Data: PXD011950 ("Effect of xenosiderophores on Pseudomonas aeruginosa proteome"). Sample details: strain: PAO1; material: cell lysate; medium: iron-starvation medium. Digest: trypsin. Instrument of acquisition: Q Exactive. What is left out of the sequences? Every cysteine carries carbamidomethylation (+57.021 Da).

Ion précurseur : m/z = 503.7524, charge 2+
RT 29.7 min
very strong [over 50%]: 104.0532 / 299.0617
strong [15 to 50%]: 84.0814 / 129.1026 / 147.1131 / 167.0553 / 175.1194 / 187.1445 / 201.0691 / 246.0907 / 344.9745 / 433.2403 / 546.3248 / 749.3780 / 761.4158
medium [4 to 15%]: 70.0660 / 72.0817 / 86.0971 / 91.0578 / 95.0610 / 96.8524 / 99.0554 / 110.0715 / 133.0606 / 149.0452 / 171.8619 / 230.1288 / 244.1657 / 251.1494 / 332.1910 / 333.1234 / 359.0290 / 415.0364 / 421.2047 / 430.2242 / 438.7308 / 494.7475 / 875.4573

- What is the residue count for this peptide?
  It has 9 residues.

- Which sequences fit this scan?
  MNSQITNAK
Confidence: firm

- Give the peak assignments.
  84.08 → imm K-NH3
86.10 → imm L/I
104.05 → imm M
129.10 → y1-H2O
147.11 → y1
246.09 → b2
332.19 → y3
333.12 → b3
433.24 → y4
494.75 → prec-H2O^2+
546.32 → y5
761.42 → y7
875.46 → y8

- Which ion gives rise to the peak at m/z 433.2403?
  The peak at m/z 433.2403 belongs to y4, i.e. the last 4 residues (TNAK), charge 1+.